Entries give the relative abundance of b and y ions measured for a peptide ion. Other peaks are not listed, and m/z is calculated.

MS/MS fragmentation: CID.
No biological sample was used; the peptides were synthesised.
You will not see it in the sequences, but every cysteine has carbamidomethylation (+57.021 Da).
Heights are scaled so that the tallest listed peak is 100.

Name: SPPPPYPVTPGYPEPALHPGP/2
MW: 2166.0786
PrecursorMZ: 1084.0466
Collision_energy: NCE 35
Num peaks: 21
639.314 2 b6
688.378 5 y7
894.951 4 y17^2+
914.473 3 y9
936.483 3 b9
943.478 6 y18^2+
949.478 7 b18^2+
992.004 100 y19^2+
998.004 3 b19^2+
1026.515 4 b20^2+
1040.531 5 y20^2+
1231.611 5 y12
1253.620 2 b12
1332.658 2 y13
1479.715 3 b14
1528.779 6 y15
1576.768 2 b15
1760.889 1 b17
1788.896 1 y17
1885.948 2 y18
1897.948 1 b18

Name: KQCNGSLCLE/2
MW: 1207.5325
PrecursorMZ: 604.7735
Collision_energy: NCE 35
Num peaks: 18
257.161 4 b2
261.145 40 y2
394.690 1 b7^2+
417.191 10 b3
421.175 57 y3
474.705 18 b8^2+
531.234 84 b4
534.259 20 y4
588.256 11 b5
621.291 5 y5
675.288 21 b6
678.313 12 y6
788.372 80 b7
792.356 14 y7
948.403 100 b8
952.386 14 y8
1061.487 46 b9
1080.445 3 y9

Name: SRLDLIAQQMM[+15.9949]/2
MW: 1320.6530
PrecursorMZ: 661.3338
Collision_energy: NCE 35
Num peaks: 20
244.140 3 b2
297.094 17 y2
357.224 3 b3
425.152 17 y3
472.251 7 b4
513.291 6 b9^2+
553.211 21 y4
578.811 12 b10^2+
585.336 17 b5
617.818 4 y10^2+
624.248 84 y5
698.420 100 b6
737.332 15 y6
769.457 41 b7
850.416 4 y7
897.515 40 b8
965.443 2 y8
1025.574 24 b9
1078.527 3 y9
1156.614 25 b10

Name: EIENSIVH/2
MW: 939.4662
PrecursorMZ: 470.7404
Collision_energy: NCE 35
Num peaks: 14
156.077 47 y1
228.134 3 y4^2+
243.134 27 b2
255.145 67 y2
349.677 47 y6^2+
368.229 57 y3
372.177 7 b3
406.219 10 y7^2+
455.261 100 y4
486.219 7 b4
569.304 73 y5
686.336 3 b6
698.347 53 y6
785.404 23 b7

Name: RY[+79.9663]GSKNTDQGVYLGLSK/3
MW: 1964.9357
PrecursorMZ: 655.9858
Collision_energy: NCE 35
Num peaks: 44
229.083 1 b3^2+
234.145 12 y2
336.647 5 b5^2+
340.703 2 y6^2+
347.229 3 y3
390.237 1 y7^2+
393.668 9 b6^2+
400.138 4 b2
404.250 22 y4
418.747 3 y8^2+
444.192 13 b7^2+
457.160 10 b3
482.777 9 y9^2+
501.706 100 b8^2+
517.334 17 y5
540.290 5 y10^2+
544.192 17 b4
565.735 12 b9^2+
590.814 3 y11^2+
594.246 10 b10^2+
643.780 34 b11^2+
647.836 3 y12^2+
672.286 35 b5
680.398 39 y6
711.883 4 y13^2+
725.312 13 b12^2+
755.399 2 y14^2+
779.466 13 y7
781.854 9 b13^2+
783.910 4 y15^2+
786.329 6 b6
810.364 22 b14^2+
836.488 72 y8
866.906 20 b15^2+
887.377 4 b7
905.425 3 y16^2+
910.422 12 b16^2+
964.546 63 y9
1002.404 11 b8
1079.573 20 y10
1130.463 1 b9
1180.621 10 y11
1286.552 3 b11
1294.664 2 y12

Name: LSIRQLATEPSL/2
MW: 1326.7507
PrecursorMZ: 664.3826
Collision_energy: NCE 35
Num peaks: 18
219.134 4 y2
316.187 51 y3
445.229 9 y4
470.309 2 b4
506.793 2 b9^2+
546.277 9 y5
555.319 6 b10^2+
564.325 2 y10^2+
598.367 11 b5
607.841 2 y11^2+
617.314 10 y6
711.451 15 b6
730.398 2 y7
782.488 19 b7
858.457 1 y8
883.536 24 b8
1012.579 100 b9
1014.558 3 y9

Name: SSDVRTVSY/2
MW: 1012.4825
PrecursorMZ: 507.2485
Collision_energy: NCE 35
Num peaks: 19
175.071 6 b2
182.081 29 y1
269.113 73 y2
273.138 1 b5^2+
290.098 8 b3
368.182 1 y3
373.196 2 b7^2+
389.167 7 b4
416.712 10 b8^2+
420.217 4 y7^2+
463.733 3 y8^2+
469.229 5 y4
545.268 9 b5
625.330 21 y5
646.315 3 b6
724.399 9 y6
745.384 100 b7
832.416 42 b8
839.426 26 y7

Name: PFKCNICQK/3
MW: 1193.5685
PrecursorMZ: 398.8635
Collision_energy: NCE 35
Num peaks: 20
147.113 5 y1
218.105 2 y3^2+
245.128 6 b2
267.131 2 b4^2+
275.171 4 y2
324.152 2 b5^2+
373.223 4 b3
380.694 13 b6^2+
411.683 1 y6^2+
435.202 50 y3
460.710 4 b7^2+
475.731 32 y7^2+
524.739 10 b8^2+
533.254 26 b4
548.286 14 y4
549.265 100 y8^2+
647.297 3 b5
662.329 3 y5
760.381 2 b6
822.360 10 y6

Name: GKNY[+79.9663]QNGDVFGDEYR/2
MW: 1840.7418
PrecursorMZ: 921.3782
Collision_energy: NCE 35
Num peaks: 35
300.167 3 b3
338.182 27 y2
467.225 39 y3
479.177 2 b8^2+
528.711 1 b9^2+
543.196 9 b4
582.252 8 y4
586.254 1 y10^2+
602.245 1 b10^2+
630.756 2 b11^2+
639.273 61 y5
650.284 2 y11^2+
671.255 8 b5
688.269 3 b12^2+
771.798 6 y12^2+
785.298 13 b6
786.342 96 y6
828.820 7 y13^2+
834.322 4 b14^2+
842.319 8 b7
885.410 100 y7
892.867 11 y14^2+
957.346 37 b8
1000.437 17 y8
1056.415 26 b9
1057.458 47 y9
1171.501 41 y10
1203.483 32 b10
1260.505 5 b11
1299.560 13 y11
1375.531 42 b12
1504.574 11 b13
1542.590 16 y12
1656.633 8 y13
1667.637 7 b14

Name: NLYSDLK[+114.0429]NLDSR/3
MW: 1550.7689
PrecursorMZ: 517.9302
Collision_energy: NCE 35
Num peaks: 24
175.119 1 y1
228.134 6 b2
245.635 2 y4^2+
262.151 10 y2
302.656 2 y5^2+
377.178 11 y3
391.198 7 b3
423.725 6 y6^2+
474.743 12 b7^2+
478.230 2 b4
480.267 26 y7^2+
490.262 11 y4
531.764 2 b8^2+
537.781 4 y8^2+
581.297 30 y9^2+
588.306 5 b9^2+
593.257 3 b5
604.305 12 y5
645.820 4 b10^2+
662.828 100 y10^2+
689.336 5 b11^2+
706.341 3 b6
719.370 5 y11^2+
948.479 1 b7

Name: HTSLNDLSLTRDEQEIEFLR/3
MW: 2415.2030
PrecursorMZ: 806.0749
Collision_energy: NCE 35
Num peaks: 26
239.114 2 b2
435.271 4 y3
564.314 2 y4
619.828 3 b11^2+
668.300 13 b6
677.398 9 y5
718.362 3 y11^2+
741.863 2 b13^2+
774.904 3 y12^2+
781.384 2 b7
818.420 4 y13^2+
870.413 2 b15^2+
874.963 59 y14^2+
926.955 2 b16^2+
932.476 6 y15^2+
934.499 5 y7
981.500 1 b9
989.497 13 y16^2+
991.477 4 b17^2+
1046.039 17 y17^2+
1063.542 5 y8
1065.011 6 b18^2+
1089.556 100 y18^2+
1121.553 3 b19^2+
1140.079 57 y19^2+
1178.569 2 y9

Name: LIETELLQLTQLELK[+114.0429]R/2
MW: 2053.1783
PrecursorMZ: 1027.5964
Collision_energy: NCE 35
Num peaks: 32
356.218 4 b3
417.257 16 y2
457.266 5 b4
530.341 31 y3
557.833 5 y8^2+
586.308 18 b5
659.383 54 y4
678.404 2 y10^2+
699.392 31 b6
734.946 2 y11^2+
772.468 52 y5
799.467 3 y12^2+
812.476 23 b7
849.991 12 y13^2+
900.526 40 y6
914.512 8 y14^2+
940.535 24 b8
971.054 34 y15^2+
1001.574 100 y7
1053.619 22 b9
1114.658 64 y8
1154.667 11 b10
1242.716 74 y9
1282.725 8 b11
1355.801 41 y10
1395.809 15 b12
1468.885 18 y11
1524.852 8 b13
1597.927 4 y12
1637.936 4 b14
1698.975 2 y13
1880.074 6 b15

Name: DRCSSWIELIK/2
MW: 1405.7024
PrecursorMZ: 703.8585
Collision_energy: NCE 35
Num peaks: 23
260.197 6 y2
272.135 3 b2
373.281 9 y3
396.658 2 b6^2+
453.200 3 b7^2+
502.324 9 y4
517.722 14 b8^2+
519.198 2 b4
568.294 2 y9^2+
574.264 9 b9^2+
606.230 2 b5
615.408 5 y5
630.806 2 b10^2+
646.345 100 y10^2+
792.309 9 b6
801.487 2 y6
888.519 2 y7
905.393 14 b7
975.551 3 y8
1034.436 46 b8
1135.582 4 y9
1147.520 44 b9
1260.604 28 b10

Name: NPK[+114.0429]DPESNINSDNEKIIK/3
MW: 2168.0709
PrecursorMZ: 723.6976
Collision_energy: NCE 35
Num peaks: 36
260.197 1 y2
372.734 1 y6^2+
373.281 3 y3
454.241 7 b3
473.764 3 y8^2+
498.723 3 b8^2+
501.376 3 y4
530.785 7 y9^2+
555.265 3 b9^2+
569.268 9 b4
587.327 4 y10^2+
612.286 1 b10^2+
630.419 4 y5
644.349 3 y11^2+
655.802 4 b11^2+
666.321 5 b5
687.865 8 y12^2+
713.316 1 b12^2+
744.461 4 y6
752.386 3 y13^2+
770.337 1 b13^2+
795.363 3 b6
800.912 100 y14^2+
834.858 1 b14^2+
858.426 39 y15^2+
859.488 24 y7
882.395 3 b7
898.906 3 b15^2+
946.520 14 y8
955.448 8 b16^2+
979.495 18 y16^2+
996.438 3 b8
1011.990 5 b17^2+
1028.021 3 y17^2+
1060.563 15 y9
1109.522 1 b9